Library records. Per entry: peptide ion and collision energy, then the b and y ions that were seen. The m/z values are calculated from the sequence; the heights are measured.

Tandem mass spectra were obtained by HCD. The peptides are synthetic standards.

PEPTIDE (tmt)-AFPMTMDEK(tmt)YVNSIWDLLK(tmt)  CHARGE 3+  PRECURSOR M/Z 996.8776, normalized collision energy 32
301.207	82 "b1"
376.276	73 "y1"
448.276	100 "b2"
489.360	36 "y2"
545.328	3 "b3"
602.444	88 "y3"
676.369	9 "b4"
717.471	27 "y4"
755.396	30 "b9++"
777.417	9 "b5"
836.928	42 "b10++"
886.462	36 "b11++"
903.550	58 "y5"
908.457	9 "b6"
919.053	18 "y11++"
943.483	30 "b12++"
983.574	58 "y12++"
986.999	36 "b13++"
1016.634	12 "y6"
1023.484	42 "b7"
1041.088	6 "y13++"
1043.541	30 "b14++"
1103.666	18 "y7"
1106.608	6 "y14++"
1136.581	12 "b15++"
1152.527	12 "b8"
1157.132	12 "y15++"
1194.094	85 "b16++"
1217.709	30 "y8"
1222.652	6 "y16++"
1250.636	18 "b17++"
1271.178	73 "y17++"
1307.178	12 "b18++"
1316.778	18 "y9"
1344.713	24 "y18++"
1479.841	15 "y10"

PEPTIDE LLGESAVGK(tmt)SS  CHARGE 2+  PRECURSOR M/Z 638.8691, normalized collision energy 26
227.175	13 "b2"
284.197	9 "b3"
413.239	10 "b4"
500.271	3 "b5"
525.785	6 "y9++"
542.832	10 "b9++"
550.340	9 "y3"
571.309	12 "b6"
582.327	7 "y10++"
586.348	5 "b10++"
607.361	100 "y4"
670.377	9 "b7"
706.430	54 "y5"
727.398	2 "b8"
777.467	30 "y6"
864.499	52 "y7"
993.541	8 "y8"
1050.563	53 "y9"
1163.647	2 "y10"

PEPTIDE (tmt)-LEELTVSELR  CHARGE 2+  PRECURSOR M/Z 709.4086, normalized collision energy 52
175.119	100 "y1"
288.203	61 "y2"
343.254	41 "b1"
417.246	3 "y3"
472.297	56 "b2"
504.278	4 "y4"
601.339	84 "b3"
603.346	3 "y5"
704.394	2 "y6"
714.424	29 "b4"
815.471	11 "b5"
817.478	2 "y7"
946.520	1 "y8"

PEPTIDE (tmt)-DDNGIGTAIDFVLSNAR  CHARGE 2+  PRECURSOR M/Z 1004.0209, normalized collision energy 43
175.119	48 "y1"
246.156	16 "y2"
345.197	45 "b1"
447.231	23 "y4"
460.224	95 "b2"
560.315	13 "y5"
574.267	36 "b3"
631.289	69 "b4"
659.383	11 "y6"
744.373	32 "b5"
801.394	23 "b6"
806.452	100 "y7"
902.442	20 "b7"
921.479	13 "y8"
973.479	24 "b8"
1034.563	4 "y9"
1086.563	7 "b9"
1105.600	6 "y10"
1201.590	34 "b10"
1206.648	4 "y11"
1263.669	16 "y12"
1348.658	5 "b11"
1376.753	4 "y13"
1433.775	4 "y14"
1547.818	9 "y15"
1662.845	3 "y16"

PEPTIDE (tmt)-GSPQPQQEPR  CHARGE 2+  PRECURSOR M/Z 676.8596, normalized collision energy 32
175.119	10 "y1"
272.172	100 "y2"
287.192	13 "b1"
374.224	40 "b2"
401.214	3 "y3"
599.335	53 "b4"
754.384	25 "y6"
824.446	11 "b6"
952.505	11 "b7"
979.496	44 "y8"
1066.528	11 "y9"
1081.548	84 "b8"

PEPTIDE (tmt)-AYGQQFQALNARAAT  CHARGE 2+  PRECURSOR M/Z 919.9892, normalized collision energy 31
301.207	100 "b1"
464.271	60 "b2"
649.351	20 "b4"
777.409	20 "b5"
824.941	20 "b13++"

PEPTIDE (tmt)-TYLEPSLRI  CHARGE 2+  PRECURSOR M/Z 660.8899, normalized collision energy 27
288.203	3 "y2"
331.218	20 "b1"
401.287	3 "y3"
494.281	12 "b2"
585.372	100 "y5"
595.343	44 "b8++"
607.365	14 "b3"
736.408	87 "b4"
920.493	4 "b6"
990.562	8 "y8"
1033.577	3 "b7"

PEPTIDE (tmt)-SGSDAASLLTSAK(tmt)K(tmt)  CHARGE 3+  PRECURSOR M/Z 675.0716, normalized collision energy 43
317.202	22 "b1"
367.270	3 "y2++"
374.224	12 "b2"
376.276	54 "y1"
402.789	5 "y3++"
446.305	8 "y4++"
461.256	11 "b3"
496.829	11 "y5++"
553.371	6 "y6++"
576.283	100 "b4"
609.913	3 "y7++"
647.320	42 "b5"
653.429	3 "y8++"
688.948	1 "y9++"
718.357	35 "b6"
724.466	2 "y10++"
733.534	9 "y2"
804.571	8 "y3"
805.389	39 "b7"
824.470	1 "b13++"
918.473	13 "b8"
992.650	15 "y5"
1031.557	7 "b9"
1105.734	7 "y6"
1132.605	2 "b10"
1218.819	2 "y7"
1305.851	3 "y8"

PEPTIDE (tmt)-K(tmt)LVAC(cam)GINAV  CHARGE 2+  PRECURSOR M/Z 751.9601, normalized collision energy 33
189.123	3 "y2"
303.166	3 "y3"
515.828	13 "b5++"
544.339	56 "b6++"
600.881	48 "b7++"
633.302	1 "y6"
657.902	100 "b8++"
693.421	48 "b9++"
700.512	4 "b2"
799.581	8 "b3"
870.618	7 "b4"
1030.648	3 "b5"
1087.670	7 "b6"
1200.754	7 "b7"
1314.797	1 "b8"

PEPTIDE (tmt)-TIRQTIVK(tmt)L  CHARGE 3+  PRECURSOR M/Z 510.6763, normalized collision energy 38
132.102	5 "y1"
300.705	61 "b3++"
331.218	18 "b1"
364.734	10 "b4++"
415.258	15 "b5++"
444.302	27 "b2"
471.800	16 "b6++"
489.360	95 "y2"
521.335	20 "b7++"
543.863	5 "y7++"
588.428	100 "y3"
600.403	19 "b3"
701.512	25 "y4"
802.560	16 "y5"
829.509	2 "b5"
930.619	10 "y6"
942.593	4 "b6"
1041.662	9 "b7"